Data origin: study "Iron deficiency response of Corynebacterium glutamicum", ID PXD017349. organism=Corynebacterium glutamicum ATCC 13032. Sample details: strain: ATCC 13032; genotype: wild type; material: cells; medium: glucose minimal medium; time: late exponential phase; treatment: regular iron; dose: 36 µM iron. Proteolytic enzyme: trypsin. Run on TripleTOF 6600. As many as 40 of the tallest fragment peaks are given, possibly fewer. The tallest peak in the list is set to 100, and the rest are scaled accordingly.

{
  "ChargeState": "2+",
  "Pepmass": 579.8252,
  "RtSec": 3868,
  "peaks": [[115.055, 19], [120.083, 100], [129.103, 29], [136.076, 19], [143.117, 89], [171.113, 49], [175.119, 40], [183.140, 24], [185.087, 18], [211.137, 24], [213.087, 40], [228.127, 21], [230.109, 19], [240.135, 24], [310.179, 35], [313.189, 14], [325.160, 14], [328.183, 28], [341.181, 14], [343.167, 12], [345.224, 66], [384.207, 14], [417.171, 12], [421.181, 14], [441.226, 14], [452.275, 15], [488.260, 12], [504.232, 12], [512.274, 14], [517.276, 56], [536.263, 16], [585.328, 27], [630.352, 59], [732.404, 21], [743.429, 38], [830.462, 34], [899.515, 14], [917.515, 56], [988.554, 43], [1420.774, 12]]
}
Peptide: GLASSLIGDGIR
Certainty: high
Mods: none
Bond coverage: 8 of 11
Taxon: Corynebacterium glutamicum
Order not shown by the fragments: G1-L2, G8-D9, G10-I11
Peak identities:
a2 143.117
y3 345.224
y6 630.352
y9 917.515
y5 517.276
b2 171.113
y10 988.554
y1 175.119
y7 743.429
y8 830.462